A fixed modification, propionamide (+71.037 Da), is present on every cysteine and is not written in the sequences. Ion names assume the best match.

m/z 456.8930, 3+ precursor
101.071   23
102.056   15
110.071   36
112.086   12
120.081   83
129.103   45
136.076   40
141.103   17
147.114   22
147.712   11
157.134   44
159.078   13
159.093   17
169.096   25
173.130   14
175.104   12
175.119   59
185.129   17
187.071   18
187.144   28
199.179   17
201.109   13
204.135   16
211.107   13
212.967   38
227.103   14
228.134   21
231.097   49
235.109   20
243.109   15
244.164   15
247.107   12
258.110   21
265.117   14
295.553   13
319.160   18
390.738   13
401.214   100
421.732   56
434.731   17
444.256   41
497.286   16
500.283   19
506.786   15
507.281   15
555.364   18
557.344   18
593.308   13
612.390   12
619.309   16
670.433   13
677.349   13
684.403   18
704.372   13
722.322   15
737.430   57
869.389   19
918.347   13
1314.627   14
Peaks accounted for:
m/z 101.071: immonium Q
m/z 102.056: immonium E
m/z 110.071: immonium H
m/z 112.086: immonium R-17
m/z 120.081: immonium F
m/z 175.119: y1
m/z 201.109: y3^2
m/z 243.109: b2
m/z 401.214: y3
m/z 500.283: y4
m/z 704.372: y6
m/z 722.322: b7
m/z 869.389: b8
Peptide matches:
* NQHGEVGFVPER 99%
Modified residues: none | Formula: C59H89N19O19 | Bond coverage: 6 of 11 | Measured neutral mass: 1367.657 Da | Residues the ladder does not order: N1-Q2, H3-V6, P10-E11

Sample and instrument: The sample material stems from Bos taurus. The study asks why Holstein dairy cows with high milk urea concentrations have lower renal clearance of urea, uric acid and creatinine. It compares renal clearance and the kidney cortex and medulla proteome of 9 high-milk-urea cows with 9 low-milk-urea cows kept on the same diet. Recorded for this sample: strain: German Holstein; material: kidney cortex and medulla; medium: total mixed ration, 15% crude protein. The digest was prepared with trypsin. Instrument of acquisition: Q Exactive HF.